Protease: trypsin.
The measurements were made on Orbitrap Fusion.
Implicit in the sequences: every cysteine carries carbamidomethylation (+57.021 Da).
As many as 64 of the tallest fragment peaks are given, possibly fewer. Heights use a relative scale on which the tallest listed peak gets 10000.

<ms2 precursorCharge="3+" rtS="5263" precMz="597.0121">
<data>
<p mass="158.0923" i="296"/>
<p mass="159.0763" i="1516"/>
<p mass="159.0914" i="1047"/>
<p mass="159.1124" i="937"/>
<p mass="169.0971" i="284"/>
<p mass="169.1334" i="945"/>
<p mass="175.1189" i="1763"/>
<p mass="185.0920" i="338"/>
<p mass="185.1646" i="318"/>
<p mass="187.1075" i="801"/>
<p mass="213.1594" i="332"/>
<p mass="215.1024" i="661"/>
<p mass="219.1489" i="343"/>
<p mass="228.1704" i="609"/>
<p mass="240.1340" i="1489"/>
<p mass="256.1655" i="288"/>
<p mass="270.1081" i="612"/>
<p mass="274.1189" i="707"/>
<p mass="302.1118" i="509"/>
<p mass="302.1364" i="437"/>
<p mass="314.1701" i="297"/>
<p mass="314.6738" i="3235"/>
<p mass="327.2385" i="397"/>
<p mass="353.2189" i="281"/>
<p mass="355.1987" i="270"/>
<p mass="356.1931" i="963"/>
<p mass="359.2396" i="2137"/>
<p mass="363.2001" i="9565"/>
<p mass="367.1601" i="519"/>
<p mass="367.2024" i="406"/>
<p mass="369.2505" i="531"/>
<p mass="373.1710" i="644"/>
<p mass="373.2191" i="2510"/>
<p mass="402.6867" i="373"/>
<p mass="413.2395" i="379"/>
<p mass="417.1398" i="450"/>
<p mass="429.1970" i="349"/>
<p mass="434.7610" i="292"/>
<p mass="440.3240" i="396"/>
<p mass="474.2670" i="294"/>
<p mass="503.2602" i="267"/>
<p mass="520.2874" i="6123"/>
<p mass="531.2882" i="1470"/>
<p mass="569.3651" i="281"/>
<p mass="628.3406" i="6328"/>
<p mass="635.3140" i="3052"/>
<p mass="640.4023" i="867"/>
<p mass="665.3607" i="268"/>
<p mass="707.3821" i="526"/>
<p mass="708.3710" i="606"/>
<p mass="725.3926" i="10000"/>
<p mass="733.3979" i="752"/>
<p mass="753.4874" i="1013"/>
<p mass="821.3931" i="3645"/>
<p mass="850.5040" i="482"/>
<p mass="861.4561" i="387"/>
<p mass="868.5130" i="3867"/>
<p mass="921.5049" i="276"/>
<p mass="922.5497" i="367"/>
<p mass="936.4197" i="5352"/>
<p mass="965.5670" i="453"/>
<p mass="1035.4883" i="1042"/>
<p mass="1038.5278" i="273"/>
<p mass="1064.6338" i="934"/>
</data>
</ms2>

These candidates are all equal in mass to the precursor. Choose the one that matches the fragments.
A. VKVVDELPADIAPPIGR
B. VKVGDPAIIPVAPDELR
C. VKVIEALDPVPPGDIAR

Best fit: C
Count of matched b and y ions: 3 for A, 3 for B and 18 for C.

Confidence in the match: very strong
Peak annotations:
* 175.1189 = y1
* 359.2396 = y3
* 474.2670 = y4
* 531.2882 = y5
* 628.3406 = y6
* 314.6738 = y6^2
* 725.3926 = y7
* 363.2001 = y7^2
* 228.1704 = b2
* 327.2385 = b3
* 440.3240 = b4
* 569.3651 = b5
* 640.4023 = b6
* 753.4874 = b7
* 868.5130 = b8
* 434.7610 = b8^2
* 965.5670 = b9
* 1064.6338 = b10
* 158.0923 = y1-NH3
* 707.3821 = y7-H2O
* 708.3710 = y7-NH3
* 850.5040 = b8-H2O
* 185.1646 = VI-CO internal
* 213.1594 = VI internal
* 270.1081 = PGD internal
* 314.1701 = IEA internal
* 367.1601 = PPGD internal
* 413.2395 = VIEA internal
* 429.1970 = EALD internal
Likely co-fragmented peptide: ASVDWDFPTR [z=2] - b2 159.0763, b4 373.1710, y3 373.2191, y4 520.2874, y5 635.3140, y6 821.3931, y7 936.4197, y8 1035.4883